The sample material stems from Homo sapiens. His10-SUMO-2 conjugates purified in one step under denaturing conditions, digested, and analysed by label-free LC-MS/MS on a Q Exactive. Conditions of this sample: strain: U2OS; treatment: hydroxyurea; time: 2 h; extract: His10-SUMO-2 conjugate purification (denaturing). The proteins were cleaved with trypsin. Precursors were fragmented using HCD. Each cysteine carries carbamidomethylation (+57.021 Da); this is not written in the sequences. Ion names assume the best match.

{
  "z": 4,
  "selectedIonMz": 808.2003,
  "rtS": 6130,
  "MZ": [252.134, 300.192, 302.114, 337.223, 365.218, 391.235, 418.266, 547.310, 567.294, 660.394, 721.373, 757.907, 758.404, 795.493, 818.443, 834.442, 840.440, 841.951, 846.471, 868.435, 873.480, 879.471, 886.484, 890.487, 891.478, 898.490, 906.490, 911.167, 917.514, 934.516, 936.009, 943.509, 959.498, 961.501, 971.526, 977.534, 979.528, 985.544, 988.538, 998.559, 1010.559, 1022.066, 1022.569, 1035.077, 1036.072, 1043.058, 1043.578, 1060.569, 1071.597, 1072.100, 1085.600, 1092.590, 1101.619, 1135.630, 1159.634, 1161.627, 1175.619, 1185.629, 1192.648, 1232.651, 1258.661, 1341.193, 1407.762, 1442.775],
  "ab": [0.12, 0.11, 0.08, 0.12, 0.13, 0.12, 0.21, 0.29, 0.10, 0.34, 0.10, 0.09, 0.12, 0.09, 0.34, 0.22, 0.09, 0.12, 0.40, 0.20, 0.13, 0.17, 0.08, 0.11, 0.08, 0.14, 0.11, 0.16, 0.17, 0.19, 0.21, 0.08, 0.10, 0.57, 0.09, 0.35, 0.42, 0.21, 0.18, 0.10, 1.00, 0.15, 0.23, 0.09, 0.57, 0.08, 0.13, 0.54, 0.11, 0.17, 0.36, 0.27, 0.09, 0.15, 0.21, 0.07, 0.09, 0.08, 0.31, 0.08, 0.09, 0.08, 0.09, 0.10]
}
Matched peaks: b3+ = 300.192 | internal DW = 302.114 | y4+ = 418.266 | y5+ = 547.310 | y6+ = 660.394 | y7+ = 846.471 | y15++ = 886.484 | b16-H2O++ = 906.490 | y24+++ = 934.516 | y8+ = 961.501 | y25+++ = 977.534 | b17++ = 979.528 | y26+++ = 1010.559 | b18++ = 1036.072 | y27+++ = 1043.578 | y9+ = 1060.569 | b19++ = 1085.600 | y10+ = 1159.634 | b21++ = 1192.648
Ranked matches:
1. TVVEALFQRDSLVRQSQLVVDWLESIAK (98%)
Chemical formula: C145H237N39O44
Theoretical neutral mass: 3228.7507 Da
Share of listed intensity explained: 51%
Organism: Homo sapiens
Neutral mass: 3228.772 Da
Order not fixed by the main ion series: A5-V13, R14-Q17, S25-K28